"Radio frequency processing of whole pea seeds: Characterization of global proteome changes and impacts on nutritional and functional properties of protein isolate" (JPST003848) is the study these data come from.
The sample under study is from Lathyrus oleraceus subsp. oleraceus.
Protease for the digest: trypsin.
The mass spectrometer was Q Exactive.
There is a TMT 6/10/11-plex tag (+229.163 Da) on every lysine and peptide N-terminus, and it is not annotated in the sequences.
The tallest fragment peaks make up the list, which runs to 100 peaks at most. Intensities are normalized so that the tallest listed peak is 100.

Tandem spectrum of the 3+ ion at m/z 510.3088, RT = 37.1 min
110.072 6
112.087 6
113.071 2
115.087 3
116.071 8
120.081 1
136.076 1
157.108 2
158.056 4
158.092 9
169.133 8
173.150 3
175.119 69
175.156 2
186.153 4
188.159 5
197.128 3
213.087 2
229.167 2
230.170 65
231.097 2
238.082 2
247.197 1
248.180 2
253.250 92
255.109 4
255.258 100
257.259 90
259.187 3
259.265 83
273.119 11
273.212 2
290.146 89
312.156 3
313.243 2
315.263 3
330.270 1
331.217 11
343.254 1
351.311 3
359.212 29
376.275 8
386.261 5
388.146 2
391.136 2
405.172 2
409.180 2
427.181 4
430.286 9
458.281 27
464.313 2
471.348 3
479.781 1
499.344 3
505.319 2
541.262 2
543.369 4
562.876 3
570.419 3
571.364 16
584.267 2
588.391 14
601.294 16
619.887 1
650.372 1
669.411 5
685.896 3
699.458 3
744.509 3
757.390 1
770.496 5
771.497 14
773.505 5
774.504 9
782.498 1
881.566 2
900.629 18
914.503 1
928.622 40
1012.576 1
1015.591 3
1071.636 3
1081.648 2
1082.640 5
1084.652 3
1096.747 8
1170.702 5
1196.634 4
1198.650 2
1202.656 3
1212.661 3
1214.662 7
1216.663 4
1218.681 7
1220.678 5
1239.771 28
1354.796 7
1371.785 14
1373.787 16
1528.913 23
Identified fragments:
m/z 290.146: y2
m/z 175.119: y1
m/z 230.170: tag ion
m/z 928.622: b4
m/z 359.212: b1
m/z 1239.771: b7
m/z 458.281: b2
m/z 1528.913: p
m/z 900.629: a4
m/z 571.364: b3
m/z 601.294: y5
m/z 331.217: a1
m/z 273.119: y2-NH3
m/z 158.092: y1-NH3
m/z 430.286: a2
m/z 1354.796: b8
m/z 112.087: R-NH3 immonium
m/z 669.411: int. KPVD
m/z 1170.702: y8
m/z 543.369: a3
m/z 427.181: int. PVDD
m/z 312.156: int. PVD
m/z 570.419: int. VLK
m/z 562.876: b6^2
m/z 1071.636: y7
m/z 584.267: y5-NH3
m/z 388.146: y3-NH3
m/z 157.108: y1-H2O
m/z 405.172: y3
m/z 479.781: y6^2
Best candidate: EVLKPVDDR
Conf.: 0.99
Modifications: only the fixed ones; Molecular formula: C62[13C]8H119N15[15N]2O20; Monoisotopic mass: 1527.9026 Da; Explained intensity: 45%; Cleavages seen: 7 of 8; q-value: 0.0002; From protein: HMG box domain-containing protein (KIW84_034208, A0A9D4Y281); Observed mass: 1527.905 Da